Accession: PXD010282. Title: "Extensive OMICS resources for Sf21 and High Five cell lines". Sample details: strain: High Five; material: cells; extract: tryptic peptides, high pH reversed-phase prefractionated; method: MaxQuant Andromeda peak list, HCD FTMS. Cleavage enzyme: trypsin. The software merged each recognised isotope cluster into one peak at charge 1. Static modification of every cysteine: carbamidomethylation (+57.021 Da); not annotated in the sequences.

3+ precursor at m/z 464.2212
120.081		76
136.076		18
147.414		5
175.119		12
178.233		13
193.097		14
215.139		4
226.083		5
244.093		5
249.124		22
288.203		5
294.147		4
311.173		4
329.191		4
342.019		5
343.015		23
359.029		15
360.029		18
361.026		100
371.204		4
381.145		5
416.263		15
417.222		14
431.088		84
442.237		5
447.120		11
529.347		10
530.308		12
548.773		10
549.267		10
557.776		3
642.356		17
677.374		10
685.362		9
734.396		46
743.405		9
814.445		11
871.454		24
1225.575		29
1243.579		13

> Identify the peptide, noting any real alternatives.
FEENHGFINGAR [0.99]

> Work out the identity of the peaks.
y1 at 175.119, y4 at 417.222, y5 at 530.308, y6 at 677.374, y7 at 734.396, y8 at 871.454, y10^2 at 557.776, y11 at 1243.579, y10-H2O^2 at 548.773, y10-NH3^2 at 549.267, y11-H2O at 1225.575, a2 at 249.124, EN-H2O internal at 226.083, EN internal at 244.093, imm(F) at 120.081

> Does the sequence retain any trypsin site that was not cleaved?
No.

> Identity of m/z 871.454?
The peak at m/z 871.454 is the ion y8, which here means the last 8 residues (HGFINGAR), charge 1+.

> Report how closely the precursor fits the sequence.
m/z (calc) = 464.2215; error = -0.6 ppm.